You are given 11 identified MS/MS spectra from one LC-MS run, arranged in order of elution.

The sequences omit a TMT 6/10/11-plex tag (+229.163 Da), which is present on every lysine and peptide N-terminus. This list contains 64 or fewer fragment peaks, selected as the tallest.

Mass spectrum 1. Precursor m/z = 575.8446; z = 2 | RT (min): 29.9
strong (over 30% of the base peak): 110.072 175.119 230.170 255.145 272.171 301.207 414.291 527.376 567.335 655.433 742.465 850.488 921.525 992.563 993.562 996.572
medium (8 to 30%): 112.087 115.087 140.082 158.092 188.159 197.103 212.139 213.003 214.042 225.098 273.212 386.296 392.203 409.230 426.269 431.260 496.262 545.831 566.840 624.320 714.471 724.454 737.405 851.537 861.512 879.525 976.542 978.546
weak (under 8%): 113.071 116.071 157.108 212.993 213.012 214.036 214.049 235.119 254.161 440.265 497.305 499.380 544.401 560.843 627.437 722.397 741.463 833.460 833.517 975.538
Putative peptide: ALLQSHPR - 0.99
Precursor neutral mass: 1149.675 Da
Residues whose order the peaks leave open: none
Assigned peaks: 175.119 is y1; 272.171 is y2; 409.230 is y3; 496.262 is y4; 624.320 is y5; 737.405 is y6; 850.488 is y7; 301.207 is b1; 414.291 is b2; 527.376 is b3; 655.433 is b4; 742.465 is b5; 879.525 is b6; 440.265 is b6^2+; 157.108 is y1-H2O; 158.092 is y1-NH3; 254.161 is y2-H2O; 255.145 is y2-NH3; 392.203 is y3-NH3; 833.460 is y7-NH3; 724.454 is b5-H2O; 861.512 is b6-H2O; 431.260 is b6-H2O^2+; 273.212 is a1; 386.296 is a2; 499.380 is a3; 627.437 is a4; 714.471 is a5; 566.840 is precursor-H2O^2+; 567.335 is precursor-NH3^2+; 197.103 is int. SH-CO; 225.098 is int. SH; 235.119 is int. HP; 110.072 is immonium H; 112.087 is immonium R-NH3; 230.170 is tag ion

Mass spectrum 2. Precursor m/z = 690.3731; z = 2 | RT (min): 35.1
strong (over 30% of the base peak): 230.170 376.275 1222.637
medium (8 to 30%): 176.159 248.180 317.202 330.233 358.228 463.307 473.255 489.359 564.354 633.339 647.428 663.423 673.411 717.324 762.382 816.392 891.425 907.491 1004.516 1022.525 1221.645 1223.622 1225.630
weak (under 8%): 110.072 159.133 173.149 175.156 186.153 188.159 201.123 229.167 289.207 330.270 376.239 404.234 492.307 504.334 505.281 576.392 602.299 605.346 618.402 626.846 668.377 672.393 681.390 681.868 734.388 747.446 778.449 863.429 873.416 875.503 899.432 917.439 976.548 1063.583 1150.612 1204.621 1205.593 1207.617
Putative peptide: QDEDVTSK - 0.99
Precursor neutral mass: 1378.732 Da
Residues whose order the peaks leave open: none
Assigned peaks: 376.275 is y1; 463.307 is y2; 564.354 is y3; 663.423 is y4; 778.449 is y5; 907.491 is y6; 1022.525 is y7; 358.228 is b1; 473.255 is b2; 602.299 is b3; 717.324 is b4; 816.392 is b5; 917.439 is b6; 1004.516 is y7-H2O; 899.432 is b6-H2O; 330.233 is a1; 230.170 is tag ion
Likely also present: SSTQEEIK, 2+, precursor 690.39. Ions: 404.234 is b2; 489.359 is y2; 505.281 is b3; 618.402 is y3; 633.339 is b4; 747.446 is y4; 762.382 is b5; 875.503 is y5; 891.425 is b6; 976.548 is y6; 1063.583 is y7

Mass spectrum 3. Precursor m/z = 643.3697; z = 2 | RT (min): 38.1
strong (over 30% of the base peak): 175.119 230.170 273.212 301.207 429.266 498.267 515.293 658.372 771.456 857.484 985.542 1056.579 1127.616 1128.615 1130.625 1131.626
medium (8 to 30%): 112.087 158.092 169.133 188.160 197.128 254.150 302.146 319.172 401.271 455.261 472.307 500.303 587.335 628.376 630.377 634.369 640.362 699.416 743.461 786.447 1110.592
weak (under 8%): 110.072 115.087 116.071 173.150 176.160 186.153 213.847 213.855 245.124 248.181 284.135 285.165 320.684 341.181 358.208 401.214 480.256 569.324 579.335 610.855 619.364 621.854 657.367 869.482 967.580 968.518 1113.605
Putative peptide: AQASAIPVGSR - 0.99
Precursor neutral mass: 1284.725 Da
Residues whose order the peaks leave open: P7-V8, G9-S10
Assigned peaks: 175.119 is y1; 319.172 is y3; 515.293 is y5; 628.376 is y6; 699.416 is y7; 786.447 is y8; 857.484 is y9; 985.542 is y10; 301.207 is b1; 429.266 is b2; 500.303 is b3; 587.335 is b4; 658.372 is b5; 771.456 is b6; 967.580 is b8; 158.092 is y1-NH3; 245.124 is y2-NH3; 302.146 is y3-NH3; 401.214 is y4-NH3; 498.267 is y5-NH3; 968.518 is y10-NH3; 569.324 is b4-H2O; 640.362 is b5-H2O; 273.212 is a1; 401.271 is a2; 472.307 is a3; 630.377 is a5; 743.461 is a6; 634.369 is precursor-H2O^2+; 169.133 is int. PV-CO; 197.128 is int. PV; 254.150 is int. PVG; 341.181 is int. PVGS; 112.087 is immonium R-NH3; 230.170 is tag ion

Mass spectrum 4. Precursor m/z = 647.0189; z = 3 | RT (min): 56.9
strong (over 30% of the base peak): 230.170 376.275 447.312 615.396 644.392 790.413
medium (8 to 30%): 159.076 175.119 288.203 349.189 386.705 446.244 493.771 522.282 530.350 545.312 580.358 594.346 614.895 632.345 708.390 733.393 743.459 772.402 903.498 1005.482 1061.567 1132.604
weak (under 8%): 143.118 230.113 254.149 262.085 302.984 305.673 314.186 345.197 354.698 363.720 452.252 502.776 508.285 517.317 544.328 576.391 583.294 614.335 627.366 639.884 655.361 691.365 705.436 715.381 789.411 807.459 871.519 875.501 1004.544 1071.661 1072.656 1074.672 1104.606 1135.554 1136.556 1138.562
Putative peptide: DTVSTGLTGAVNM[Oxidation]AK - 0.99
Precursor neutral mass: 1938.035 Da
Residues whose order the peaks leave open: none
Assigned peaks: 376.275 is y1; 447.312 is y2; 594.346 is y3; 708.390 is y4; 354.698 is y4^2+; 807.459 is y5; 345.197 is b1; 446.244 is b2; 545.312 is b3; 632.345 is b4; 733.393 is b5; 790.413 is b6; 903.498 is b7; 1004.544 is b8; 1061.567 is b9; 1132.604 is b10; 530.350 is y3-CH4SO; 644.392 is y4-CH4SO; 691.365 is y4-NH3; 743.459 is y5-CH4SO; 871.519 is y7-CH4SO; 614.335 is b4-H2O; 715.381 is b5-H2O; 772.402 is b6-H2O; 517.317 is a3; 875.501 is a7; 1104.606 is a10; 159.076 is int. TG; 230.113 is int. TGA; 262.085 is int. NM[Oxidation]; 230.170 is tag ion

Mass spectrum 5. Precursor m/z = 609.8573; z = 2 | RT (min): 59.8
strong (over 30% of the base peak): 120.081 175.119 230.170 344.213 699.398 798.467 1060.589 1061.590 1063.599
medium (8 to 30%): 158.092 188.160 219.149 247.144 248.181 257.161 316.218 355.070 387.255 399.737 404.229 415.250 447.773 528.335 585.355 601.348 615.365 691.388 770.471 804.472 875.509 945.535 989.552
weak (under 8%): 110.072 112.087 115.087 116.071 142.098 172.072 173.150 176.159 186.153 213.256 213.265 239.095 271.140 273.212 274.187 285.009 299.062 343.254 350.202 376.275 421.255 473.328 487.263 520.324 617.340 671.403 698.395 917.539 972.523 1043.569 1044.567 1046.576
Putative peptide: NALGNVFVR - 0.99
Precursor neutral mass: 1217.700 Da
Residues whose order the peaks leave open: none
Assigned peaks: 175.119 is y1; 274.187 is y2; 421.255 is y3; 520.324 is y4; 691.388 is y6; 804.472 is y7; 875.509 is y8; 344.213 is b1; 415.250 is b2; 528.335 is b3; 585.355 is b4; 699.398 is b5; 798.467 is b6; 945.535 is b7; 158.092 is y1-NH3; 257.161 is y2-NH3; 404.229 is y3-NH3; 617.340 is y5-NH3; 316.218 is a1; 387.255 is a2; 671.403 is a5; 770.471 is a6; 917.539 is a7; 601.348 is precursor-NH3^2+; 172.072 is int. GN; 219.149 is int. VF-CO; 247.144 is int. VF; 271.140 is int. GNV; 112.087 is immonium R-NH3; 120.081 is immonium F; 230.170 is tag ion

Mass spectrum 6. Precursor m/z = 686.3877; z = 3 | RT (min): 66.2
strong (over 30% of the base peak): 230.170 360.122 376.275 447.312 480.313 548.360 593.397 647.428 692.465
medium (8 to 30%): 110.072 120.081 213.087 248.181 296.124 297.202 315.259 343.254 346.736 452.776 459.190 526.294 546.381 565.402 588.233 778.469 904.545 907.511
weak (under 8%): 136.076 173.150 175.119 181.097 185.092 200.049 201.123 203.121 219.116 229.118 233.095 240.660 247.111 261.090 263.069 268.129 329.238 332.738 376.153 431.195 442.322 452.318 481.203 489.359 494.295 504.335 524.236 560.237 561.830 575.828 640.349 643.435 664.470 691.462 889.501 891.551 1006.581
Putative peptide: IHIVPDM[Oxidation]VEMVTAK - 0.99
Precursor neutral mass: 2056.141 Da
Residues whose order the peaks leave open: P5-D6
Assigned peaks: 376.275 is y1; 447.312 is y2; 548.360 is y3; 647.428 is y4; 778.469 is y5; 907.511 is y6; 1006.581 is y7; 343.254 is b1; 480.313 is b2; 240.660 is b2^2+; 593.397 is b3; 297.202 is b3^2+; 692.465 is b4; 346.736 is b4^2+; 904.545 is b6; 452.776 is b6^2+; 526.294 is b7^2+; 575.828 is b8^2+; 640.349 is b9^2+; 889.501 is y6-H2O; 315.259 is a1; 452.318 is a2; 565.402 is a3; 664.470 is a4; 185.092 is int. PD-CO; 201.123 is int. VT; 213.087 is int. PD; 219.116 is int. M[Oxidation]V-CO; 229.118 is int. VE; 233.095 is int. EM-CO; 247.111 is int. M[Oxidation]V; 261.090 is int. EM; 263.069 is int. DM[Oxidation]; 360.122 is int. PDM[Oxidation]; 376.153 is int. M[Oxidation]VE; 459.190 is int. VPDM[Oxidation]; 588.233 is int. PDM[Oxidation]VE; 110.072 is immonium H; 230.170 is tag ion

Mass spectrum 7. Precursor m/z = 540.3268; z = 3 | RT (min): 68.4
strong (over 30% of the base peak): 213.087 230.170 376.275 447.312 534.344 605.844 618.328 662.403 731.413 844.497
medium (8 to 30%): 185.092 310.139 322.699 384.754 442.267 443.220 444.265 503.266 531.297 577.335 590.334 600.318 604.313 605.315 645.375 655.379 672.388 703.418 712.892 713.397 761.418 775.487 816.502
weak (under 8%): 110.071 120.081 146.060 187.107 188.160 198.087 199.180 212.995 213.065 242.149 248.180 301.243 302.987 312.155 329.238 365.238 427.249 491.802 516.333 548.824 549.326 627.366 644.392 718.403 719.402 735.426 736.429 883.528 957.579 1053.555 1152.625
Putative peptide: VDSSLLLQSAK - 0.99
Precursor neutral mass: 1617.959 Da
Residues whose order the peaks leave open: none
Assigned peaks: 376.275 is y1; 447.312 is y2; 534.344 is y3; 662.403 is y4; 775.487 is y5; 329.238 is b1; 444.265 is b2; 531.297 is b3; 618.328 is b4; 731.413 is b5; 844.497 is b6; 957.579 is b7; 516.333 is y3-H2O; 644.392 is y4-H2O; 645.375 is y4-NH3; 322.699 is y4-H2O^2+; 600.318 is b4-H2O; 713.397 is b5-H2O; 301.243 is a1; 590.334 is a4; 703.418 is a5; 816.502 is a6; 242.149 is int. LQ; 442.267 is int. LLQS; 230.170 is tag ion

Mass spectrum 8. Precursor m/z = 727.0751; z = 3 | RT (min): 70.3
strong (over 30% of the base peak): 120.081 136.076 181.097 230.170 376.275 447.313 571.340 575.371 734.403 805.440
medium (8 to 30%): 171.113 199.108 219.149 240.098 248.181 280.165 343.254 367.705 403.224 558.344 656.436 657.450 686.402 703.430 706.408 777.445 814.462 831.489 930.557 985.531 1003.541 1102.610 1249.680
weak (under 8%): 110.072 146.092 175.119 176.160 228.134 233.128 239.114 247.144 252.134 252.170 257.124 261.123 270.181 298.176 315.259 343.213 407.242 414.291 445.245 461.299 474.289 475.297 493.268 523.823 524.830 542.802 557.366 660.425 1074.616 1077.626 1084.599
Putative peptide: LGGNYAPTVFVQQQAK - 0.99
Precursor neutral mass: 2178.203 Da
Residues whose order the peaks leave open: G2-N4, P7-T8
Assigned peaks: 376.275 is y1; 447.313 is y2; 575.371 is y3; 703.430 is y4; 831.489 is y5; 930.557 is y6; 1077.626 is y7; 343.254 is b1; 571.340 is b4; 734.403 is b5; 805.440 is b6; 1003.541 is b8; 1102.610 is b9; 1249.680 is b10; 558.344 is y3-NH3; 686.402 is y4-NH3; 814.462 is y5-NH3; 985.531 is b8-H2O; 1084.599 is b9-H2O; 315.259 is a1; 706.408 is a5; 777.445 is a6; 1074.616 is a9; 171.113 is int. PT-CO; 181.097 is int. PT-H2O; 199.108 is int. PT; 219.149 is int. VF-CO; 228.134 is int. VQ; 247.144 is int. VF; 257.124 is int. QQ; 280.165 is int. PTV-H2O; 298.176 is int. PTV; 445.245 is int. PTVF; 120.081 is immonium F; 136.076 is immonium Y; 230.170 is tag ion

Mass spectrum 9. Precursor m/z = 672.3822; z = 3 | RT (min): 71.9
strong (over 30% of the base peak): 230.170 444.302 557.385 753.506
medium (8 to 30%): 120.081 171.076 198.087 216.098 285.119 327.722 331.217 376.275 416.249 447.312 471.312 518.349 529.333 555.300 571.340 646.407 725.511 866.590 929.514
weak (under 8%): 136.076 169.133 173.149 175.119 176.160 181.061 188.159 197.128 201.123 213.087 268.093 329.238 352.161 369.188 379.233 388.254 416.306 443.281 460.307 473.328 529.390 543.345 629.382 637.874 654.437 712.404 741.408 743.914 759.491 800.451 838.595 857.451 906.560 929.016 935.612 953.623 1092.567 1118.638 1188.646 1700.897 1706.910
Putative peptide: WIPDRPDFIQAAK - 0.99
Precursor neutral mass: 2014.125 Da
Residues whose order the peaks leave open: P3-D4, P6-D7
Assigned peaks: 376.275 is y1; 447.312 is y2; 518.349 is y3; 646.407 is y4; 759.491 is y5; 906.560 is y6; 1118.638 is y8; 637.874 is y9^2+; 743.914 is y11^2+; 800.451 is y12^2+; 416.249 is b1; 529.333 is b2; 741.408 is b4; 555.300 is b7^2+; 629.382 is y4-NH3; 1092.567 is b7-NH3; 388.254 is a1; 369.188 is int. PDR; 120.081 is immonium F; 230.170 is tag ion

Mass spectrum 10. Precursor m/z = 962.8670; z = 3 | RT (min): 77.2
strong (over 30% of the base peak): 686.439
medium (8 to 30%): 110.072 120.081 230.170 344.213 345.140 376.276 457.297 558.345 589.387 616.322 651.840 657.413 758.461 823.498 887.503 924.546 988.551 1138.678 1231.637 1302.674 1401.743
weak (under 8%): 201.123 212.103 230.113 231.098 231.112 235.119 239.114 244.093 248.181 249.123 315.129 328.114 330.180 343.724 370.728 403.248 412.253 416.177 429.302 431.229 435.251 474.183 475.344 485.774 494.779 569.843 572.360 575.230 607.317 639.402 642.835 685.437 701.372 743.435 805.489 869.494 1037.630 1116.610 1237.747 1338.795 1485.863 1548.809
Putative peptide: NLTVTETQDAVFTVTLTHPNVK - 0.99
Precursor neutral mass: 2885.579 Da
Residues whose order the peaks leave open: none
Assigned peaks: 376.276 is y1; 475.344 is y2; 589.387 is y3; 686.439 is y4; 343.724 is y4^2+; 823.498 is y5; 412.253 is y5^2+; 924.546 is y6; 1037.630 is y7; 1138.678 is y8; 569.843 is y8^2+; 1237.747 is y9; 1338.795 is y10; 1485.863 is y11; 743.435 is y11^2+; 344.213 is b1; 457.297 is b2; 558.345 is b3; 657.413 is b4; 758.461 is b5; 887.503 is b6; 988.551 is b7; 1116.610 is b8; 1231.637 is b9; 1302.674 is b10; 1401.743 is b11; 1548.809 is b12; 572.360 is y3-NH3; 639.402 is b4-H2O; 869.494 is b6-H2O; 429.302 is a2; 201.123 is int. TV; 212.103 is int. PN; 230.113 is int. TQ; 231.098 is int. TE; 231.112 is int. FT-H2O; 235.119 is int. HP; 239.114 is int. TH; 244.093 is int. QD; 249.123 is int. FT; 315.129 is int. QDA; 345.140 is int. TQD; 416.177 is int. TQDA; 474.183 is int. ETQD; 110.072 is immonium H; 120.081 is immonium F; 230.170 is tag ion

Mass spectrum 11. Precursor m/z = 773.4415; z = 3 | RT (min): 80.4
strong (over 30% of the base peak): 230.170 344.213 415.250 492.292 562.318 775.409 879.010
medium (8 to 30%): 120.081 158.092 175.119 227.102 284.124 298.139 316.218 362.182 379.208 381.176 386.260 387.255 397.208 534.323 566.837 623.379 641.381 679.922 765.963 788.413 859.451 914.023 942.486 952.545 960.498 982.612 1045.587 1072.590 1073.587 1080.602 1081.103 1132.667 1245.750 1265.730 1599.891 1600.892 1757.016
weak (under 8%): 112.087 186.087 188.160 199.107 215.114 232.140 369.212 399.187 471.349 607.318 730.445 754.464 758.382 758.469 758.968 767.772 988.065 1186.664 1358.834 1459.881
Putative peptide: NAFPEATIIKPADIFGR - 0.99
Precursor neutral mass: 2317.303 Da
Residues whose order the peaks leave open: P4-E5, P11-A12
Assigned peaks: 175.119 is y1; 232.140 is y2; 379.208 is y3; 492.292 is y4; 607.318 is y5; 775.409 is y7; 1132.667 is y8; 566.837 is y8^2+; 1245.750 is y9; 623.379 is y9^2+; 1358.834 is y10; 679.922 is y10^2+; 1459.881 is y11; 730.445 is y11^2+; 765.963 is y12^2+; 1757.016 is y14; 879.010 is y14^2+; 952.545 is y15^2+; 988.065 is y16^2+; 344.213 is b1; 415.250 is b2; 562.318 is b3; 788.413 is b5; 859.451 is b6; 960.498 is b7; 1073.587 is b8; 1186.664 is b9; 914.023 is b13^2+; 158.092 is y1-NH3; 215.114 is y2-NH3; 362.182 is y3-NH3; 758.382 is y7-NH3; 942.486 is b7-H2O; 316.218 is a1; 387.255 is a2; 534.323 is a3; 1045.587 is a8; 767.772 is precursor-NH3^3+; 199.107 is int. PE-CO; 227.102 is int. PE; 284.124 is int. PAD; 298.139 is int. PEA; 397.208 is int. PADI; 399.187 is int. PEAT; 471.349 is int. IK; 641.381 is int. KPAD; 112.087 is immonium R-NH3; 120.081 is immonium F; 230.170 is tag ion

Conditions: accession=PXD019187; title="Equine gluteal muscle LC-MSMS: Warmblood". The material is from Equus caballus. Sample conditions: strain: Warmblood; material: gluteus medius muscle; mixed groups: myofibrillar myopathy and control horses in one TMT10 set; extract: RIPA buffer protein extract, tryptic peptides. The peptides come from proteins digested with trypsin. Data were collected on Q Exactive HF.